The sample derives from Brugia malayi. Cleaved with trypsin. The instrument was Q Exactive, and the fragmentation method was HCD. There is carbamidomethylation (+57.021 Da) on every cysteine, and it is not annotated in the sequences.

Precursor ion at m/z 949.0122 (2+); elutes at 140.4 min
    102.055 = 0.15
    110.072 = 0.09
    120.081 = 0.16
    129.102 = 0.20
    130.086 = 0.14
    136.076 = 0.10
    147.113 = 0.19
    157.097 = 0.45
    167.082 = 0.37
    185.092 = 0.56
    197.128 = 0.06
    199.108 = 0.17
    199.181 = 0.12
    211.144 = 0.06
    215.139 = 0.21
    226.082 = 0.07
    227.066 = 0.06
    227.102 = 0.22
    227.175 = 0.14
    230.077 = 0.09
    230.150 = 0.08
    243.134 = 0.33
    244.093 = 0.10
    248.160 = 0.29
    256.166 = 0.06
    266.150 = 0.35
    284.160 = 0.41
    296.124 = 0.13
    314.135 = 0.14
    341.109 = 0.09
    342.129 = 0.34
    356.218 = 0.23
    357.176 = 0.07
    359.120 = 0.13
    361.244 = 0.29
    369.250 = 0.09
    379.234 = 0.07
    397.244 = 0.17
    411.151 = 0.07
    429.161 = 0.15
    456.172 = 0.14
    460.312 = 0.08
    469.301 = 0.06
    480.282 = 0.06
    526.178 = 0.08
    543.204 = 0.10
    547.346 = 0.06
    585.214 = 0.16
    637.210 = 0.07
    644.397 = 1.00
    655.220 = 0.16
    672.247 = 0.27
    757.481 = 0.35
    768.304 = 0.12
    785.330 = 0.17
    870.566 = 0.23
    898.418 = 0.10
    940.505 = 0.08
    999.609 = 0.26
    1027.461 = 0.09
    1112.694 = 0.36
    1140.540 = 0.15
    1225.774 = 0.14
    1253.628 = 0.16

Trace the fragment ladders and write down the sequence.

The precursor sits at m/z 949.0122 with charge 2+, so the neutral mass is 1896.010 Da.

y ions: C-terminus first, starting mass water plus a proton (19.018):
y1 147.113: +128.095 = K
y2 248.160: +101.047 = T
y3 361.244: +113.084 = L/I
y4 460.312: +99.068 = V
y5 547.346: +87.034 = S
y6 644.397: +97.051 = P
y7 757.481: +113.084 = L/I
y8 870.566: +113.085 = L/I
y9 999.609: +129.043 = E
y10 1112.694: +113.085 = L/I
y11 1225.774: +113.080 = L/I
From the last y ion to the whole peptide (MH+): 671.24 = a gap that this step does not resolve

b fragments, read from the N-terminus, starting with one proton (1.007):
b2 185.092: +184.085 = a mass that would fit P + S
b3 314.135: +129.043 = E
b4 429.161: +115.026 = D
b5 543.204: +114.043 = N
b6 672.247: +129.043 = E
b7 785.330: +113.083 = L/I
b8 898.418: +113.088 = L/I
b9 1027.461: +129.043 = E
b10 1140.540: +113.079 = L/I
b11 1253.628: +113.088 = L/I

Reading, N- to C-terminus: [184.085 Da]EDNELLELLPSVLTK (unresolved stretches are given as masses). Mass does not tell L from I, so L stands for either.

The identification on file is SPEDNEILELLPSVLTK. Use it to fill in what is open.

184.085 = SP (calculated 184.085)
Calculated mass 1896.009 Da; observed 1896.010 Da.

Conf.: high
Fragment annotation:
ion	m/z
y1	147.113
y2	248.160
y3	361.244
y4	460.312
y5	547.346
y6	644.397
y7	757.481
y8	870.566
y9	999.609
y10	1112.694
y11	1225.774
b2	185.092
b3	314.135
b4	429.161
b5	543.204
b6	672.247
b7	785.330
b8	898.418
b9	1027.461
b10	1140.540
b11	1253.628
y1-H2O	129.102
y1-NH3	130.086
y2-H2O	230.150
b2-H2O	167.082
b3-H2O	296.124
b4-H2O	411.151
b5-NH3	526.178
b6-NH3	655.220
b7-NH3	768.304
a2	157.097
prec-NH3 2+	940.505
LT-H2O internal	197.128
PE-CO internal	199.108
IL-CO internal	199.181
LP internal	211.144
LT internal	215.139
NE-H2O internal	226.082
PE internal	227.102
IL internal	227.175
DN internal	230.077
EI internal	243.134
NE internal	244.093
PSV-H2O internal	266.150
PSV internal	284.160
EDN-H2O internal	341.109
PED internal	342.129
EIL internal	356.218
NEI internal	357.176
EDN internal	359.120
LPSV internal	397.244
PEDN internal	456.172
ILEL internal	469.301
PEDNE internal	585.214
imm E	102.055